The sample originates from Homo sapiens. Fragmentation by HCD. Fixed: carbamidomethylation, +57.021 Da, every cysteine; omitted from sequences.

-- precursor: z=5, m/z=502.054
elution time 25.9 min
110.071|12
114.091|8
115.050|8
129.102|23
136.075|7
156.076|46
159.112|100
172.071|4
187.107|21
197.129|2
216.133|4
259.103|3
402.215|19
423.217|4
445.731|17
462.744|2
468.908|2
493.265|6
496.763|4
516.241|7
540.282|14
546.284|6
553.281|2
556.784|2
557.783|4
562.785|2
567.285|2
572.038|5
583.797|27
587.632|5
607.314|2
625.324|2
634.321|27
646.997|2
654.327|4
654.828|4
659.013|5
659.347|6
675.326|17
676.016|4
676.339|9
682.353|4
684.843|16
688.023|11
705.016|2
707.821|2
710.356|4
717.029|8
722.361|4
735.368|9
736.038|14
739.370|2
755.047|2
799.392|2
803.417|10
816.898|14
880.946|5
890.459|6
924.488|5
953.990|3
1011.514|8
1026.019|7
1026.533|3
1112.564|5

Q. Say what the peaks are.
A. imm. H 110.071 | internal GG 115.050 | imm. Y 136.075 | y(1) 156.076 | a(2) 159.112 | internal GGG 172.071 | b(2) 187.107 | a(3) 216.133 | internal GGGS 259.103 | y(11)(3+) 423.217 | y(8)(2+) 496.763 | y(9)(2+) 540.282 | y(10)(2+) 583.797 | y(15)(3+) 587.632 | y(16)(3+) 625.324 | y(11)(2+) 634.321 | y(17)(3+) 659.013 | y(17)(3+) 13C 659.347 | y(12)(2+) 684.843 | y(18)(3+) 688.023 | y(19)(3+) 717.029 | y(13)(2+) 735.368 | y(20)(3+) 736.038 | y(21)(3+) 755.047 | y(14)(2+) 816.898 | y(15)(2+) 880.946

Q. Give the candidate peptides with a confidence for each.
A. SVGGGSSTIKYTTTSSSSRKSYKH [confident, 99%]

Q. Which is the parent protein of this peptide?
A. Keratin, type II cytoskeletal 6A (KRT6A, P02538), residues 541 to 564 (other genes whose proteins hold it: 2).

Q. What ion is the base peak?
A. Peak m/z 159.112 -> a(2): the first 2 residues (SV), charge 1+, minus CO.

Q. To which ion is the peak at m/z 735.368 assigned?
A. m/z: 735.368 | Ion: y(13)(2+) | Description: the last 13 residues (TTTSSSSRKSYKH), charge 2+

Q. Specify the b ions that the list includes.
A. b2.